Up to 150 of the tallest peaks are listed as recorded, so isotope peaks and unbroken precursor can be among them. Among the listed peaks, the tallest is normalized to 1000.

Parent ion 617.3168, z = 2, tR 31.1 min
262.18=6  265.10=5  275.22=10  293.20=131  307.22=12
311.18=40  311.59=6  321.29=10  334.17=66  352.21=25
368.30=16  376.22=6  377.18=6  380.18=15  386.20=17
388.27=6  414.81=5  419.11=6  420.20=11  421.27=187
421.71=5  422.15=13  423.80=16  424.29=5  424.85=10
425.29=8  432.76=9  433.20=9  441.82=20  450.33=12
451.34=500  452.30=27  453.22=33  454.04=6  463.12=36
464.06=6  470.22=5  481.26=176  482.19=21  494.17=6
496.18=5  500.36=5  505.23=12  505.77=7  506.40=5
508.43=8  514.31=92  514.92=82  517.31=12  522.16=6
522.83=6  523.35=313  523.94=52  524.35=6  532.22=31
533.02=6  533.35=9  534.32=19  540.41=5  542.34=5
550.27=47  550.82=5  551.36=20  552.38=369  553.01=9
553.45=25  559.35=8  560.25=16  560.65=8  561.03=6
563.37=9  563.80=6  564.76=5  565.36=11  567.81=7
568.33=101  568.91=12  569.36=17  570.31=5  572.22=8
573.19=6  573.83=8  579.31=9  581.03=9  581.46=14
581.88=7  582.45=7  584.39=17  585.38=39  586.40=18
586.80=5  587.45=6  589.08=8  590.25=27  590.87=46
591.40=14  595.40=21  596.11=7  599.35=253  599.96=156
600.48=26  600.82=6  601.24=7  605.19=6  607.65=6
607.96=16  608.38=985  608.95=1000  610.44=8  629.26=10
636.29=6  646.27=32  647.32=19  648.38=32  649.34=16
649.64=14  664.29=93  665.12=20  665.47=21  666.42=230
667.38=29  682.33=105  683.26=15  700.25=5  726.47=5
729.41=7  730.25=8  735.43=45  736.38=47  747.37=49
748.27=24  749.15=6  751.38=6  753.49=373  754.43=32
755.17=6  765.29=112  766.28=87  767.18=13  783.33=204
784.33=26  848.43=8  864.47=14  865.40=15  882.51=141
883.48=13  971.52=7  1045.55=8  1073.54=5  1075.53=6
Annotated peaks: {"451.34": "y_1 +K(+304.21)", "552.38": "y_2 +T", "666.42": "y_3 +N", "753.49": "y_4 +S", "882.51": "y_5 +E", "523.35": "y_6^2 +Y", "352.21": "b_3 +STY", "481.26": "b_4 +E", "568.33": "b_5 +S", "682.33": "b_6 +N", "783.33": "b_7 +T", "648.38": "y_3-18", "735.43": "y_4-18", "736.38": "y_4-17", "514.31": "y_6-18^2", "334.17": "b_3-18", "463.12": "b_4-18", "550.27": "b_5-18", "664.29": "b_6-18", "765.29": "b_7-18", "453.22": "a_4", "608.38": "parent-18^2", "452.30": "y_1 13C", "464.06": "b_4-18 13C", "482.19": "b_4 13C", "649.34": "y_3-18 13C", "665.12": "b_6-18 13C", "667.38": "y_3 13C", "683.26": "b_6 13C", "754.43": "y_4 13C", "784.33": "b_7 13C", "883.48": "y_5 13C"}
Peptide candidates: {"STYESNTK(+304.21)": "99%"}
Modified residues: a TMTpro tag on K8; Chemical formula: C46[13C]7H85N11[15N]2O20; Calculated monoisotopic mass: 1232.6209 Da; Precursor error: -1.5 ppm; Explained intensity: 57%; Bonds covered: 6 of 7; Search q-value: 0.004; Protein: Cytotoxic granule associated RNA binding protein TIA1 (TIA1, P31483); Location: 191-198; Protein's organism: Homo sapiens; Residues whose order the peaks leave open: S1-T2

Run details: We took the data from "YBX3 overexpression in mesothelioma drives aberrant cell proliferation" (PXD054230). Sample: Homo sapiens. Recorded for this sample: material: cultured cells; extract: OOPS interface (RNA-bound proteins); mixed conditions: mesothelioma patient-derived cell lines 7T, 8T, 13T and healthy primary control cells. Digestion: trypsin. These are CID spectra acquired on Orbitrap Fusion Lumos. Fragments were measured at unit resolution, so match them within 0.5 m/z.